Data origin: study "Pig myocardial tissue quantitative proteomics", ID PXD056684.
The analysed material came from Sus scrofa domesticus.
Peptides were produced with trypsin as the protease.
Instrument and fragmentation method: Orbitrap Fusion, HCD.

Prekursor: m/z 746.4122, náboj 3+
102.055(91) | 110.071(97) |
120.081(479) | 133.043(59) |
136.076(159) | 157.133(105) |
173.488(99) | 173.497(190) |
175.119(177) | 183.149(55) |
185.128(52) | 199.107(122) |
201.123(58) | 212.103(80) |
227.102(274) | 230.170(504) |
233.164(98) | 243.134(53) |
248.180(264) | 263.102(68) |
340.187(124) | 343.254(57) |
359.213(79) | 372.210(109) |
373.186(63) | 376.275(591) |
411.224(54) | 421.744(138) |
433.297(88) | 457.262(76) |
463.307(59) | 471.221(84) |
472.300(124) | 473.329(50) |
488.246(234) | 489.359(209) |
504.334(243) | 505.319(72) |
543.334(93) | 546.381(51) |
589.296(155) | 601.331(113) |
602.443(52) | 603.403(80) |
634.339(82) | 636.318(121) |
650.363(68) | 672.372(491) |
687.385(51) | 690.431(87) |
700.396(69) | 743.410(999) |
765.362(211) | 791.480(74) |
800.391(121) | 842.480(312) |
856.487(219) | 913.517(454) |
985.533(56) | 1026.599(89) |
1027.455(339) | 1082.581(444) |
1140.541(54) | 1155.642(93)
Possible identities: {"(tmt)-ELAEAVALEPELAALPSER": 0.99}
Elemental formula: C96[13C]4H166N23[15N]O33
Calculated mass: 2236.2154 Da
Cleavages seen: 15 of 18
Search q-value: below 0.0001
Observed mass: 2236.215 Da
Fragment matches: 743.41 [b5], 230.17 [whole tag], 672.37 [b4], 913.52 [b7], 1082.58 [y10], 842.48 [b6], 227.10 [int EP], 488.25 [y4], 856.49 [y8], 175.12 [y1], 340.19 [int LEP], 472.30 [b2], 199.11 [int EP-CO], 601.33 [y5], 372.21 [y7(2+)], 157.13 [int LA-CO], 1155.64 [b9], 543.33 [b3], 102.06 [E immonium], 1026.60 [b8], 471.22 [y4-NH3], 359.21 [b1], 373.19 [y3-H2O], 985.53 [y9], 411.22 [int ALEP], 243.13 [int LE], 185.13 [int LA]
Looks chimeric with: (tmt)-DAGYEFDIC(cam)FTSVQK(tmt) [z=3] - 376.28 [y1], 504.33 [y2], 603.40 [y3], 636.32 [b4], 690.43 [y4], 765.36 [b5], 791.48 [y5], 1027.46 [b7], 1140.54 [b8]